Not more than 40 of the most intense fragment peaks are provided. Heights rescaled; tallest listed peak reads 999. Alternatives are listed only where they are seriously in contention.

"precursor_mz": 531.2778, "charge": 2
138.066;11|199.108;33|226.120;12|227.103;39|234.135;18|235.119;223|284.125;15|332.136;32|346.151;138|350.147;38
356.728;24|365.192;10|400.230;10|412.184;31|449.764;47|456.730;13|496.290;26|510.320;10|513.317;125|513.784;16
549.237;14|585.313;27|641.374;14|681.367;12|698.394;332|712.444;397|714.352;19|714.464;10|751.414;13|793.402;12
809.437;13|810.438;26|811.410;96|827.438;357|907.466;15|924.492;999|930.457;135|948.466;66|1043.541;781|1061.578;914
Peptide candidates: {"HPEGQPQRL": 0.99}
Modifications: none
Theoretical neutral mass: 1060.5414 Da
Precursor mass error: -0.3 ppm
Explained intensity: 49%
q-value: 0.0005
Protein's organism: Homo sapiens
Residues whose order the peaks leave open: P6-R8
Fragment matches: {"924.492": "y8", "827.438": "y7", "698.394": "y6", "235.119": "b2", "346.151": "b3-H2O", "930.457": "b8", "513.317": "y4", "227.103": "internal PE", "199.108": "internal PE-CO", "412.184": "internal PEGQ", "496.290": "y4-NH3", "284.125": "internal PEG", "907.466": "y8-NH3", "641.374": "y5", "549.237": "b5", "456.730": "b8-H2O++", "226.120": "internal QP", "681.367": "y6-NH3"}

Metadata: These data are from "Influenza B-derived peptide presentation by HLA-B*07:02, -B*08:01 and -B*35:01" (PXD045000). The biological source of the sample is Homo sapiens. Experimental condition: strain: C1R.B*35:01; material: B-lymphoblastoid cells; genotype: transfected with HLA-B*35:01; treatment: uninfected; extract: HLA class I peptides immunopurified with W6/32 antibody; fraction: pool 7. No digest: the peptides were measured without adding a protease. Instrument = Q Exactive.